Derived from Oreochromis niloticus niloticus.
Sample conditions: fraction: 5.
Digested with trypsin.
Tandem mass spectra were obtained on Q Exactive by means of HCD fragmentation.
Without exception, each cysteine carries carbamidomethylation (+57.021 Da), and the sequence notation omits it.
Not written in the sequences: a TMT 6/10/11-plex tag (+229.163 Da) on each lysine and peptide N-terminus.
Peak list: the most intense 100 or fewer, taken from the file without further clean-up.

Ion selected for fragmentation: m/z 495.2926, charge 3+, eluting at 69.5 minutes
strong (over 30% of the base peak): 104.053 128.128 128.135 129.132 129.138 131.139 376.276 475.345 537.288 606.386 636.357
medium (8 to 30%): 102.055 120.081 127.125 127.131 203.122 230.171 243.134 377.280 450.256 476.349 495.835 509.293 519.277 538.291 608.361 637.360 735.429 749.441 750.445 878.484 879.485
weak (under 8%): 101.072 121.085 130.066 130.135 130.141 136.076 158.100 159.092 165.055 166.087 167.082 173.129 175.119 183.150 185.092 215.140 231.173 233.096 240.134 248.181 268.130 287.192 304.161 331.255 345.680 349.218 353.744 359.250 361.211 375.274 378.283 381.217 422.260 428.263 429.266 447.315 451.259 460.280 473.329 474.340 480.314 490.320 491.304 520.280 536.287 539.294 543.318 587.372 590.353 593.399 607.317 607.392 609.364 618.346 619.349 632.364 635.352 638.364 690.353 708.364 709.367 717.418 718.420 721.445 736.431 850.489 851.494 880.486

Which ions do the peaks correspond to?
376.276 -> y1 | 475.345 -> y2 | 606.386 -> y3 | 735.429 -> y4 | 287.192 -> b1 | 450.256 -> b2 | 537.288 -> b3 | 636.357 -> b4 | 749.441 -> b5 | 878.484 -> b6 | 359.250 -> y1-NH3 | 717.418 -> y4-H2O | 519.277 -> b3-H2O | 618.346 -> b4-H2O | 422.260 -> a2 | 509.293 -> a3 | 608.361 -> a4 | 721.445 -> a5 | 850.489 -> a6 | 215.140 -> int(LE-CO) | 243.134 -> int(LE) | 102.055 -> imm E | 104.053 -> imm M | 136.076 -> imm Y | 230.171 -> cleaved tag | 127.125 -> reporter ion | 127.131 -> reporter ion | 128.128 -> reporter ion | 128.135 -> reporter ion | 129.132 -> reporter ion | 129.138 -> reporter ion | 130.135 -> reporter ion | 130.141 -> reporter ion | 131.139 -> reporter ion | 231.173 -> cleaved tag M+1 | 377.280 -> y1 M+1 | 378.283 -> y1 M+2 | 451.259 -> b2 M+1 | 476.349 -> y2 M+1 | 520.280 -> b3-H2O M+1 | 538.291 -> b3 M+1 | 539.294 -> b3 M+2 | 607.392 -> y3 M+1 | 609.364 -> a4 M+1 | 619.349 -> b4-H2O M+1 | 637.360 -> b4 M+1 | 638.364 -> b4 M+2 | 718.420 -> y4-H2O M+1 | 736.431 -> y4 M+1 | 750.445 -> b5 M+1 | 851.494 -> a6 M+1 | 879.485 -> b6 M+1 | 880.486 -> b6 M+2

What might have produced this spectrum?
1. GYSVLEMVK | 99%

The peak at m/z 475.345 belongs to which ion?
The annotation at m/z 475.345 is y2, which stands for the last 2 residues (VK), charge 1+.

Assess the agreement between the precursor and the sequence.
Calculation gives m/z 495.2913, hence an error of +2.5 ppm.